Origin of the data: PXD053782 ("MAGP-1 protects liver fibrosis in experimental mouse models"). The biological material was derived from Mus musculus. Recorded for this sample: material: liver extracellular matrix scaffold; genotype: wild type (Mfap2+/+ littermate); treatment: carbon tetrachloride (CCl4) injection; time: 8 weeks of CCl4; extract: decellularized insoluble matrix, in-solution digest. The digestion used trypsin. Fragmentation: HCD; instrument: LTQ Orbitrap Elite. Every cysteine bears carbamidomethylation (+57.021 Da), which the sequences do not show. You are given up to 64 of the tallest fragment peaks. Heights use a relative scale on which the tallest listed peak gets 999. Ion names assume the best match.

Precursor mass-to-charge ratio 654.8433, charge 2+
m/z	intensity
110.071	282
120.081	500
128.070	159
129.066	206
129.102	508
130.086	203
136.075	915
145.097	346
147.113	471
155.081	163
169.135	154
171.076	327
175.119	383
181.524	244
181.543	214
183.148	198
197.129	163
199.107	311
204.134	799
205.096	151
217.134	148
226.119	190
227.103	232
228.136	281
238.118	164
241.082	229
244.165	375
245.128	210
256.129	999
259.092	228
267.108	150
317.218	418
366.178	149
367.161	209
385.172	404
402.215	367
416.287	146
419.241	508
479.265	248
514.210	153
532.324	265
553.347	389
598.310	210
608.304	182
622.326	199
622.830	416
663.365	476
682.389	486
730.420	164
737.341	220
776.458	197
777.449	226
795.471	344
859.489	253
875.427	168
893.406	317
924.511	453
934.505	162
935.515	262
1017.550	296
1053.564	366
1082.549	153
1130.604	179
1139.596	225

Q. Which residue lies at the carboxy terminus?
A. Lysine [K].

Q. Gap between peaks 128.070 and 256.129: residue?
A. The difference is 128.059, which corresponds to glutamine (Q), residue mass 128.059.

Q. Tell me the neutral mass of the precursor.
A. Computed: 1307.672 Da. Method: (m/z − 1.00728) × 2.

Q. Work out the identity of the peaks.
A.
147.113 y1 +K
204.134 y2 +G
317.218 y3 +I
416.287 y4 +V
553.347 y5 +H
682.389 y6 +E
795.471 y7 +I
924.511 y8 +E
1053.564 y9 +E
128.070 b1 +[Formyl]-V
256.129 b2 +Q
385.172 b3 +E
514.210 b4 +E
893.406 b7 +IEH
129.102 y1-H2O
130.086 y1-NH3
238.118 b2-H2O
367.161 b3-H2O
228.136 a2
366.178 int. EHV
479.265 int. IEHV
110.071 Imm-H

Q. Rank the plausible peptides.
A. [Formyl]-VQEEIEHVIGK
Probability: 0.90

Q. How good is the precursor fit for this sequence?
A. The m/z calculates to 654.8433, so the error is -0.1 ppm.

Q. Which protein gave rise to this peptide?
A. Cytochrome P450 2C37 (Cyp2c37, P56654), residues 323 to 333; it is shared, with other genes numbering 2.

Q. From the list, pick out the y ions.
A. y1, y2, y3, y4, y5, y6, y7, y8 and y9.

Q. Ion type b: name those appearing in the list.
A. b1, b2, b3, b4 and b7.